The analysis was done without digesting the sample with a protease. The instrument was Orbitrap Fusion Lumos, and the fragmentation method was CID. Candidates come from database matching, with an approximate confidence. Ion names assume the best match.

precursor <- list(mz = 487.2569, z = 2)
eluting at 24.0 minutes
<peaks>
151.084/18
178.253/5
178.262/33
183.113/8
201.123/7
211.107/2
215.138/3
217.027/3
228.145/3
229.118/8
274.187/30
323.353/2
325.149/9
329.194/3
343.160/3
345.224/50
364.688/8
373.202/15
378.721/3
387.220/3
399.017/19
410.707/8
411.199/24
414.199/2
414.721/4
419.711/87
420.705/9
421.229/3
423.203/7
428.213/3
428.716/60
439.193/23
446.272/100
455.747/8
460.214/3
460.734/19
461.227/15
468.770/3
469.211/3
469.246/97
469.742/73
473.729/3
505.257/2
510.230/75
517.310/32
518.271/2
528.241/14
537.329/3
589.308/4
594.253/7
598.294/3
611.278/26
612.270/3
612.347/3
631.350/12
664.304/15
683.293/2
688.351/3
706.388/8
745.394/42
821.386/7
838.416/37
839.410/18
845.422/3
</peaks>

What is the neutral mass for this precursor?
972.499 Da, which is the difference m/z − 1.00728 multiplied by 2.

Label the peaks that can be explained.
201.12 a2, 211.11 b2-H2O, 228.15 internal AR, 229.12 b2, 274.19 y2, 325.15 b3-H2O, 329.19 internal TAR, 343.16 b3, 345.22 y3, 364.69 y7-NH3^2, 373.20 y7^2, 419.71 b8-H2O^2, 428.72 b8^2, 439.19 b4-H2O, 446.27 y4, 510.23 b5-H2O, 517.31 y5, 528.24 b5, 611.28 b6-H2O, 631.35 y6, 683.29 b7-NH3, 745.39 y7, 838.42 b8-H2O

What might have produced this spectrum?
1. EVNNATARV, confident, 99%